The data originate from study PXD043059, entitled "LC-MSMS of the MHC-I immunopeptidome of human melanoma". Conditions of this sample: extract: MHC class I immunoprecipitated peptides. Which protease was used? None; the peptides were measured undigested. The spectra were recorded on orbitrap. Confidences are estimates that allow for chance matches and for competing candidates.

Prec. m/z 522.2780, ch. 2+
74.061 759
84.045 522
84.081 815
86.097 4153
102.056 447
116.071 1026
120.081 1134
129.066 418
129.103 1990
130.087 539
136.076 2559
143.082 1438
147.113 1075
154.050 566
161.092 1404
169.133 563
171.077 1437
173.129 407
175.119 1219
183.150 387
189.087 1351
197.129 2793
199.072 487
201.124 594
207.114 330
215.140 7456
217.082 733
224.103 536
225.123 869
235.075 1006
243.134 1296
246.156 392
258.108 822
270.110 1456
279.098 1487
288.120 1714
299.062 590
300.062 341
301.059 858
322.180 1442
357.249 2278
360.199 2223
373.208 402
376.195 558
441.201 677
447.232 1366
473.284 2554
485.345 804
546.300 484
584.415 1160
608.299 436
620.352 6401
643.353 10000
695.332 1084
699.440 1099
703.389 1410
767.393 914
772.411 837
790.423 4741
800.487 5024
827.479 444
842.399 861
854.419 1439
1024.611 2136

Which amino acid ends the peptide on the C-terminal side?
Arginine (R)

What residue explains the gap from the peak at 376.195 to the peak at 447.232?
Gap 71.037: alanine (A), residue mass 71.037.

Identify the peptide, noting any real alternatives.
ESALPVAGSGR [99%]

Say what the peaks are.
imm E-H2O = 84.05; imm L/I = 86.10; a1 = 102.06; y1 = 175.12; a2 = 189.09; b2-H2O = 199.07; b2 = 217.08; b3-H2O = 270.11; b3 = 288.12; y7^2+ = 322.18; y4 = 376.20; y5 = 447.23; y6 = 546.30; y7 = 643.35; y9 = 827.48
Looks chimeric with: STSM[Oxidation]FINAR [z=2] - y2 = 246.16; y3 = 360.20; y4 = 473.28; y5 = 620.35; y6 = 767.39; y7 = 854.42